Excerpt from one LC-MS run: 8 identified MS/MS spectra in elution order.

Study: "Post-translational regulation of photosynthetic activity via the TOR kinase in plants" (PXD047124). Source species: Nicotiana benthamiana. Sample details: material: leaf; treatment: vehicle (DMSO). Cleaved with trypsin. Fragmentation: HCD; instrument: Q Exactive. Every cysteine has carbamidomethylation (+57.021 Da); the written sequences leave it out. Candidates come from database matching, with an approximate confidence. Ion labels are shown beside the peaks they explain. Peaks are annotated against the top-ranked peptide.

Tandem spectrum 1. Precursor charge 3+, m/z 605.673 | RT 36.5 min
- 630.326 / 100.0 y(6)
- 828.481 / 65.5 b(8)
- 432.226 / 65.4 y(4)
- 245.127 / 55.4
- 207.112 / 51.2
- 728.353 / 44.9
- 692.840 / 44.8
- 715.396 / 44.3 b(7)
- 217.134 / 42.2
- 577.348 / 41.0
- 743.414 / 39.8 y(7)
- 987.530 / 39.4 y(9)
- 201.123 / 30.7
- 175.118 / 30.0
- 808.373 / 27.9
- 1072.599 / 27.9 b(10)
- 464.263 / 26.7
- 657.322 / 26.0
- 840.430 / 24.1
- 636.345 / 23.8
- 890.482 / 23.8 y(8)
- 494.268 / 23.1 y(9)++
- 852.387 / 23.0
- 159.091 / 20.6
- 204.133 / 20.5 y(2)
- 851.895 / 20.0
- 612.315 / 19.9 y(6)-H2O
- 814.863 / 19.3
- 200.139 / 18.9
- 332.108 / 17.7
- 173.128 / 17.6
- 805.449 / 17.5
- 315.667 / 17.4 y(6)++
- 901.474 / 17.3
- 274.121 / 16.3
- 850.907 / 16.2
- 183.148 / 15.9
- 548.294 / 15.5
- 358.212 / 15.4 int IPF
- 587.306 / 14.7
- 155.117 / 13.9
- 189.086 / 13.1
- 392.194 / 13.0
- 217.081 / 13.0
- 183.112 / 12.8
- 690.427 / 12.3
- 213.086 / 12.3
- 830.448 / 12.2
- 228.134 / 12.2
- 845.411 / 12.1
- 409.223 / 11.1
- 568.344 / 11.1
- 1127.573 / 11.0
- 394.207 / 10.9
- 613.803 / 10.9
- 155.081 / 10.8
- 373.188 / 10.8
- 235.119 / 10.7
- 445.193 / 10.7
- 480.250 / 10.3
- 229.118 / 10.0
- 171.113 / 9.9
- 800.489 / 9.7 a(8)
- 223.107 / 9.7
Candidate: KLVESTGIPFLPTPMGK - highly likely
Calculated monoisotopic mass: 1814.0012 Da; Bond coverage: 7 of 16

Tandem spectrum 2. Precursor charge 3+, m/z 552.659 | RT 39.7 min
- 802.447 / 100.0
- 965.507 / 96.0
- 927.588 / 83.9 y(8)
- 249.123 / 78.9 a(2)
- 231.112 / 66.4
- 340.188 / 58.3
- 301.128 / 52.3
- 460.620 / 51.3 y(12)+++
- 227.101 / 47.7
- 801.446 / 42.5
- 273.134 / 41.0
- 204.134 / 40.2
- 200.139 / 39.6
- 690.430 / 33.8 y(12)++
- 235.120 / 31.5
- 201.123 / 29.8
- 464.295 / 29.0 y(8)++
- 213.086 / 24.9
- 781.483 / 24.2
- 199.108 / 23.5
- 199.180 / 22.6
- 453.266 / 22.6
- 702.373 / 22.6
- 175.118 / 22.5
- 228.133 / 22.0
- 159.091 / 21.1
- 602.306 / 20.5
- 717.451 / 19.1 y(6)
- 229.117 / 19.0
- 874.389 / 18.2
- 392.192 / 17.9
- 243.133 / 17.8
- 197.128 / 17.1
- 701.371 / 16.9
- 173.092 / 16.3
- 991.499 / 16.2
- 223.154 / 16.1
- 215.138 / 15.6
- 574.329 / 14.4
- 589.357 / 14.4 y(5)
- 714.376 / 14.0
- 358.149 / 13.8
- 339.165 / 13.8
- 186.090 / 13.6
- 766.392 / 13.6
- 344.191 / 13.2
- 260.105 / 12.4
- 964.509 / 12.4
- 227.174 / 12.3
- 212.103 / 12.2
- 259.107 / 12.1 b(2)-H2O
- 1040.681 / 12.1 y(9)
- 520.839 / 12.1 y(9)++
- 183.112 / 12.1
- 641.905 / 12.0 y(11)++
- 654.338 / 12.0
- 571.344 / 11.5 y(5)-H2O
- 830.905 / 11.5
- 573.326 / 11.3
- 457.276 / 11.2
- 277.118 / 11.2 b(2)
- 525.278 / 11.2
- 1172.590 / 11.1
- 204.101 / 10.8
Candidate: EFPELLPIKESLIK - highly likely
Calculated monoisotopic mass: 1654.9546 Da; Bond coverage: 6 of 13

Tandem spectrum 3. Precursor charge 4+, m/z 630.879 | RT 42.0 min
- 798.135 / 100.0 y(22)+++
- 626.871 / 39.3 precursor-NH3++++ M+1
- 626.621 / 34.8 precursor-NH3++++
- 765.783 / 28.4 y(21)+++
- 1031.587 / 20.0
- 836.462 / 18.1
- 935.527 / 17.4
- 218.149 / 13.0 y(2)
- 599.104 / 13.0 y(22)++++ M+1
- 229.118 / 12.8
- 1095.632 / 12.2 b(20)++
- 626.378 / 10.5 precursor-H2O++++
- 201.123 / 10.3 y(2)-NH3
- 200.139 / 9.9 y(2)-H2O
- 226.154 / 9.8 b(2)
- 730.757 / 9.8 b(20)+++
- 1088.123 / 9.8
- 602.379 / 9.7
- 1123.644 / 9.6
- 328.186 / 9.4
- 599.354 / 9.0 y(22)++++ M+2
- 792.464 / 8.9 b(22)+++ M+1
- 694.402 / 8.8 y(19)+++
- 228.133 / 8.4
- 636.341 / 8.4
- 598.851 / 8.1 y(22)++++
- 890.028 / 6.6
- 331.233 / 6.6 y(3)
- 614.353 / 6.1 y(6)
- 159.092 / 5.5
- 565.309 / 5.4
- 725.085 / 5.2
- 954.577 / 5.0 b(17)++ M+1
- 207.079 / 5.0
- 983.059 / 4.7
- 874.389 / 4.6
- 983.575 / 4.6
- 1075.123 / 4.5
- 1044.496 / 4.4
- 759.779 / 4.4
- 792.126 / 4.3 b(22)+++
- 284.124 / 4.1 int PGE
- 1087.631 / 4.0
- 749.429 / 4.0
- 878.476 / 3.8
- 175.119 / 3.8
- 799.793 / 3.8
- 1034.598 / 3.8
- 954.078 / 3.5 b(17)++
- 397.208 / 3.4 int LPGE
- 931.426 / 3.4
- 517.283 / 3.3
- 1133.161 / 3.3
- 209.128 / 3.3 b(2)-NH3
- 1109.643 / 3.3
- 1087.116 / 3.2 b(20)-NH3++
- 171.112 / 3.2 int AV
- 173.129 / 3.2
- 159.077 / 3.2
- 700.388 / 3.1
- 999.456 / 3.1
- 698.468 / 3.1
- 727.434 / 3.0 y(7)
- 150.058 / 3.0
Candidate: KPTITSREIQTAVRLVLPGELAK - highly likely
Calculated monoisotopic mass: 2519.4799 Da; Bond coverage: 8 of 22

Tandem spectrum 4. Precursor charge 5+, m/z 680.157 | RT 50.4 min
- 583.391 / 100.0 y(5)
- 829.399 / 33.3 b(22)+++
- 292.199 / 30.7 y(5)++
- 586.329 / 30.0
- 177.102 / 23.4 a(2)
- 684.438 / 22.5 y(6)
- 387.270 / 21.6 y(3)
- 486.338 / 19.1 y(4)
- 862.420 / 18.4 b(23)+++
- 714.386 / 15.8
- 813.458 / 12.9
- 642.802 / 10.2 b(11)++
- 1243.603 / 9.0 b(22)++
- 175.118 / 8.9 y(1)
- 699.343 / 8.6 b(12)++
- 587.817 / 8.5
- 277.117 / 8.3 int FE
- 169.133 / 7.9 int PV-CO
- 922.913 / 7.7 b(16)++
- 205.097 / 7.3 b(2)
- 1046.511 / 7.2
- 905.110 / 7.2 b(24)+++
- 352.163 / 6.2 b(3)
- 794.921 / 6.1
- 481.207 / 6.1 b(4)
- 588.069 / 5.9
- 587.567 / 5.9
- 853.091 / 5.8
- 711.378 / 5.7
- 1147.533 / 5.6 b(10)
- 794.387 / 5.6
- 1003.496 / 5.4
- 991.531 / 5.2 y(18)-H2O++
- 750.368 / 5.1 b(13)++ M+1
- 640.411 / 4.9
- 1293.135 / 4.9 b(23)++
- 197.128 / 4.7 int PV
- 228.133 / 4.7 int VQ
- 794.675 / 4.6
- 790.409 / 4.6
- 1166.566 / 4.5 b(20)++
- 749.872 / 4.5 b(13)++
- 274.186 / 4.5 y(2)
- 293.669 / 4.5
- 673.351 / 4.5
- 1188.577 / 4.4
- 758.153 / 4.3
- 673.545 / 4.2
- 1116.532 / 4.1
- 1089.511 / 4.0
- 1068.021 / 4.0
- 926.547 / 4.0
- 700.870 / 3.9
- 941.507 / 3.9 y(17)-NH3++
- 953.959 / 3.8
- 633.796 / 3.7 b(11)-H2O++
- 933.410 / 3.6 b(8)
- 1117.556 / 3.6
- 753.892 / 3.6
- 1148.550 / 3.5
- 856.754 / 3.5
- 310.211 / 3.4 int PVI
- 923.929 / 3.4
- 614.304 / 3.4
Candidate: GFFEVTHDITHLTCADFLRAPGVQTPVIVR - almost certain
Calculated monoisotopic mass: 3395.7449 Da; Bond coverage: 18 of 29

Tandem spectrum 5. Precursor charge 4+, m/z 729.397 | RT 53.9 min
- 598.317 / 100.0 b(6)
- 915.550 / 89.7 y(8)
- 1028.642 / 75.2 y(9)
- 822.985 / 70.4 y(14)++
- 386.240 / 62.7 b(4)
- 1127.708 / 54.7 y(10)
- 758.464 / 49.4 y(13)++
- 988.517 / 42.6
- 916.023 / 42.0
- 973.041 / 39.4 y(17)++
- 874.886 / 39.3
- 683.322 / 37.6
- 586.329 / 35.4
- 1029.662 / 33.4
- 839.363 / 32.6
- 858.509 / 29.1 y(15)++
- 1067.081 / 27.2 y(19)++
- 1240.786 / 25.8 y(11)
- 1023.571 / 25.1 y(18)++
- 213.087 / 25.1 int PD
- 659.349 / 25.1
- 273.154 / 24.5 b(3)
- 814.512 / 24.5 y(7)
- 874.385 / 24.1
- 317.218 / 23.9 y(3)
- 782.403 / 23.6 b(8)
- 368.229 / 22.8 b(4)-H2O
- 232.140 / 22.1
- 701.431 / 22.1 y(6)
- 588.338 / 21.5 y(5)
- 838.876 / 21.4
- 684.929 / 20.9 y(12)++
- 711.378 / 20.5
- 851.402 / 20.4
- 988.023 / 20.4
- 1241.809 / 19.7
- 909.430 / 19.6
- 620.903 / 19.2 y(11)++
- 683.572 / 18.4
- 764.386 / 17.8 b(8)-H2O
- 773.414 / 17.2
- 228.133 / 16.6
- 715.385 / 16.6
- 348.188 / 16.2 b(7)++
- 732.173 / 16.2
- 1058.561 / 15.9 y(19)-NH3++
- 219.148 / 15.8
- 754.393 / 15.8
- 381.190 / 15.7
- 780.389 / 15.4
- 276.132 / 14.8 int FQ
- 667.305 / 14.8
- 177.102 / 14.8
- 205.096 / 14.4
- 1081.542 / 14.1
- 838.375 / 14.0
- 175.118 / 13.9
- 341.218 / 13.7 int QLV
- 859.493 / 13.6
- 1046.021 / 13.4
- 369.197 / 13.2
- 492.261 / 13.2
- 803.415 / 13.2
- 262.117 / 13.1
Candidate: SGKLPDPSSTDNAEFQLVLTIIRDGLK - almost certain
Calculated monoisotopic mass: 2913.5448 Da; Bond coverage: 19 of 26

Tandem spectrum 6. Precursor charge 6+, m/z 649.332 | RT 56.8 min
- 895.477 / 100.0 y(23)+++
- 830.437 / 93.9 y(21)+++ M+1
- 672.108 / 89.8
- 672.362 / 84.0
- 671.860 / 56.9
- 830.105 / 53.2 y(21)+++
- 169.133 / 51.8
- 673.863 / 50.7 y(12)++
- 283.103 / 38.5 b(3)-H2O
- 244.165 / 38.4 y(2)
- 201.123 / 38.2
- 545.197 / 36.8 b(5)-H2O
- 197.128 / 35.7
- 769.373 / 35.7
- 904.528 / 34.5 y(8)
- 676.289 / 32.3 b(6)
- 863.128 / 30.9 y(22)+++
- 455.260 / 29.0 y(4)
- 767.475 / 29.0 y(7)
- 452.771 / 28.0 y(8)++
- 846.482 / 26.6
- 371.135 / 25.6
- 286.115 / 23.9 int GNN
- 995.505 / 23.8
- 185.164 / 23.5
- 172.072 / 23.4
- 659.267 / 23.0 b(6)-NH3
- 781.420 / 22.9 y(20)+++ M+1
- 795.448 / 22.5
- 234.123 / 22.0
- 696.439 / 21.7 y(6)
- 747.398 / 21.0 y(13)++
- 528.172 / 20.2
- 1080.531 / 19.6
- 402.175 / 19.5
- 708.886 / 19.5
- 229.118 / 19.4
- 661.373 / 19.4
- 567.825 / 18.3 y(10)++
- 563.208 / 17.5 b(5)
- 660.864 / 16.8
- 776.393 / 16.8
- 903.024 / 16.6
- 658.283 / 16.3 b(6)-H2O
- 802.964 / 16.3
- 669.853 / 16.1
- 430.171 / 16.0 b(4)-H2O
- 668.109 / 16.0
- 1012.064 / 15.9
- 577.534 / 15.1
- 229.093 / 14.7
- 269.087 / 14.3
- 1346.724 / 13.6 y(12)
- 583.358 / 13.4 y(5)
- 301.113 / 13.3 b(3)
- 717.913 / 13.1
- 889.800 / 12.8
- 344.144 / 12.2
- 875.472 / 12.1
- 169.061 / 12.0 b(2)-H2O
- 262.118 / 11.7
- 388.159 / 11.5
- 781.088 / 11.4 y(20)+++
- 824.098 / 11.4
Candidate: EGNFDLVGNNFPVFFIRDGMKFPDMVHALKPNPK - highly likely
Calculated monoisotopic mass: 3889.9436 Da; Bond coverage: 16 of 33

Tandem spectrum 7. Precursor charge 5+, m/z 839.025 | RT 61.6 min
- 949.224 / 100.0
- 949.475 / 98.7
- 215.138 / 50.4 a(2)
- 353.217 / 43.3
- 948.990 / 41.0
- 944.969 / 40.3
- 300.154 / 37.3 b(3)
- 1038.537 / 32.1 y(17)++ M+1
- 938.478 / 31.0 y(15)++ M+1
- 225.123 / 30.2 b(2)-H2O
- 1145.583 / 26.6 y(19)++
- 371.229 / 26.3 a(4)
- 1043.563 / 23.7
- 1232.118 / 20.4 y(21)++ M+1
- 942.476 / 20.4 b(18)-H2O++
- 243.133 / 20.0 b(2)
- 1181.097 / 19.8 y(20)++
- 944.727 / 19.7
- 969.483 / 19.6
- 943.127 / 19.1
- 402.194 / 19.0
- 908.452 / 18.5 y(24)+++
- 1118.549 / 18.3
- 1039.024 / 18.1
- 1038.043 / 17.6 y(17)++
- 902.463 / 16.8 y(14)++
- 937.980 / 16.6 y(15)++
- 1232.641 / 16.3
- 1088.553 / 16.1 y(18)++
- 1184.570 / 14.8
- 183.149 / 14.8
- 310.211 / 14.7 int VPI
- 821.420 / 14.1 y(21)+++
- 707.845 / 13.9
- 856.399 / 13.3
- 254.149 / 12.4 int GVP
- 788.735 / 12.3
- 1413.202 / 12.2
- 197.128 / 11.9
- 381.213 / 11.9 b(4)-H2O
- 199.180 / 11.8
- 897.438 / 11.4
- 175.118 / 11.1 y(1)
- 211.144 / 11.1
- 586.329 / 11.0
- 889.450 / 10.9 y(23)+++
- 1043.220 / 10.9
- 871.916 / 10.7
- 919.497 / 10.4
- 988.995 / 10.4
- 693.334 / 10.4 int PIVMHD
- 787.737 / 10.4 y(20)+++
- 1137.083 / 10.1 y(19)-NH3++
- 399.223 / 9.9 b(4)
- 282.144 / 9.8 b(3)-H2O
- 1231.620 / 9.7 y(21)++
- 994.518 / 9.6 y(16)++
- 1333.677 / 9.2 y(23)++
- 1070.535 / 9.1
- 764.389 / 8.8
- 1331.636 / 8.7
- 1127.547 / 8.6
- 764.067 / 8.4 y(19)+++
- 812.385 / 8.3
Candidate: ELGVPIVMHDYLTGGFTANTSLAHYCRDNGLLLHIHR - highly likely
Calculated monoisotopic mass: 4190.0942 Da; Bond coverage: 14 of 36

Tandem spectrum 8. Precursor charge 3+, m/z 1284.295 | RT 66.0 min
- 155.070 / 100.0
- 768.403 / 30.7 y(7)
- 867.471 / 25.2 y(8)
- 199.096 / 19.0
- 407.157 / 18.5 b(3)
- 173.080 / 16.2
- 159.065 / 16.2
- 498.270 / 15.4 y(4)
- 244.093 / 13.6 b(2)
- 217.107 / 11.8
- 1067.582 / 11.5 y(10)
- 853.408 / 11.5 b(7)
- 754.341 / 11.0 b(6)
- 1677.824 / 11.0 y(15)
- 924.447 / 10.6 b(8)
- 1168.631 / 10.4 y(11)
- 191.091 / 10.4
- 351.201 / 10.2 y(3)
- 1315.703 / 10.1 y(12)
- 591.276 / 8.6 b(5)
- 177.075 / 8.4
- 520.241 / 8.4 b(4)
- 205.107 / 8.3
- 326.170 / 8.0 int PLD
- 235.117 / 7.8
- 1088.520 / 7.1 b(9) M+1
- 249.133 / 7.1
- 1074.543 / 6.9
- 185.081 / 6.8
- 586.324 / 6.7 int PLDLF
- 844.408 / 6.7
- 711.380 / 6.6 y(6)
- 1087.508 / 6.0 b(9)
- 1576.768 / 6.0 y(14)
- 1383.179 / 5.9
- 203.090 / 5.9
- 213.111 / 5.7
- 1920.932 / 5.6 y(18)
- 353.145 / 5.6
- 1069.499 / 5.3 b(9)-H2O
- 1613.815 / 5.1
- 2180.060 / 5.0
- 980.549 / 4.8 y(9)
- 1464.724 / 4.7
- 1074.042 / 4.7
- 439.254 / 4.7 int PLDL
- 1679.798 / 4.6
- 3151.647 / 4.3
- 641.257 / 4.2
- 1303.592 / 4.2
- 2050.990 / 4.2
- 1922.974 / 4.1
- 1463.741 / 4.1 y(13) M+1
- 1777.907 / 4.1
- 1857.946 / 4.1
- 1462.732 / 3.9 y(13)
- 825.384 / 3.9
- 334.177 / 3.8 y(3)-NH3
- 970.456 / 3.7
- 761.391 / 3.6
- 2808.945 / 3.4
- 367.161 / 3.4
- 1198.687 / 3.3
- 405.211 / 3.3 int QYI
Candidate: DQYIAYVAYPLDLFEEGSVTNM(ox)FTSIVGNVFGFK - almost certain
Calculated monoisotopic mass: 3849.8488 Da; Bond coverage: 21 of 33